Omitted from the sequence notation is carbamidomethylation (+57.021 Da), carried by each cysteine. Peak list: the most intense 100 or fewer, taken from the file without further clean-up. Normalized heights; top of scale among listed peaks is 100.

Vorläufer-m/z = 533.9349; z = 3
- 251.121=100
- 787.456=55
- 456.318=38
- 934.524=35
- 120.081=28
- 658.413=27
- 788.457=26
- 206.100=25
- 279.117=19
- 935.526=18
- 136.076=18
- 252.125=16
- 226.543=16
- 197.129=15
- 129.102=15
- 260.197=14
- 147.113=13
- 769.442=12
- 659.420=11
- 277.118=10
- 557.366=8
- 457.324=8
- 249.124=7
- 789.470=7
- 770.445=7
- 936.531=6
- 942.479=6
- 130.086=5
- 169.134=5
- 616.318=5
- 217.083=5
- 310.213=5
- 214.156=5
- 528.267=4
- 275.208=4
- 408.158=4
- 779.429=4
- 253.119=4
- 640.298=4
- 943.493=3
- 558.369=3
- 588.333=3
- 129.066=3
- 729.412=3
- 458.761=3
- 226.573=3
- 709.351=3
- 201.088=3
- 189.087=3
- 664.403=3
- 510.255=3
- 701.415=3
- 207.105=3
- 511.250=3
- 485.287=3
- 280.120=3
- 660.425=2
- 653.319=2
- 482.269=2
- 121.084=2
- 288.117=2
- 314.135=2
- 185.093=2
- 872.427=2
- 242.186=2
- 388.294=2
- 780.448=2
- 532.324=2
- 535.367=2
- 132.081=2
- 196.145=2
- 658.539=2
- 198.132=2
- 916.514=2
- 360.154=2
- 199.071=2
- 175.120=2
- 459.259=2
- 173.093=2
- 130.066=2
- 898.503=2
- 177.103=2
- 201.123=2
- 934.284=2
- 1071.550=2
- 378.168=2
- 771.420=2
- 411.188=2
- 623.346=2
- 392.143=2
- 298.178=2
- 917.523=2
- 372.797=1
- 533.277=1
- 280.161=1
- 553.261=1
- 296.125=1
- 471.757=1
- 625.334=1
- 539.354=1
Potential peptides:
#1 QISEAEYDEFIKK, probability 99%
Monoisotopic mass: 1598.7828 Da | Error: +0.0 ppm | Explained intensity: 16% | Backbone bonds with an ion: 7 of 12 | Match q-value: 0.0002 | From protein: 5-methyltetrahydropteroyltriglutamate--homocysteine S-methyltransferase (FOMPIDRAFT_1022298, S8EFF6) | Protein positions: 461-473
Interpreted peaks: 120.081 (imm(F)) | 136.076 (imm(Y)) | 129.102 (y1-H2O) | 147.113 (y1) | 942.479 (y7) | 130.086 (y1-NH3) | 214.156 (a2) | 528.267 (prec-NH3 3+) | 275.208 (y2) | 779.429 (y6) | 640.298 (b6-H2O) | 664.403 (y5) | 511.250 (b5-H2O) | 121.084 (imm(F) M+1) | 388.294 (y3) | 1071.550 (y8) | 471.757 (y7 2+)
Probably mixed in: MFETTPVIK (2+), giving 260.197 (y2) | 279.117 (b2) | 408.158 (b3) | 456.318 (y4) | 557.366 (y5) | 658.413 (y6) | 787.456 (y7) | 934.524 (y8)

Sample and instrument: The sample was sourced from Fomitopsis pinicola. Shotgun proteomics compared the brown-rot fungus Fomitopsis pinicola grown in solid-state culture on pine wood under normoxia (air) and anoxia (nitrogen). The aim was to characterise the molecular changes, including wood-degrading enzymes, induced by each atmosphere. Proteins were proteolysed with trypsin. The instrument in this experiment was Orbitrap Exploris 480.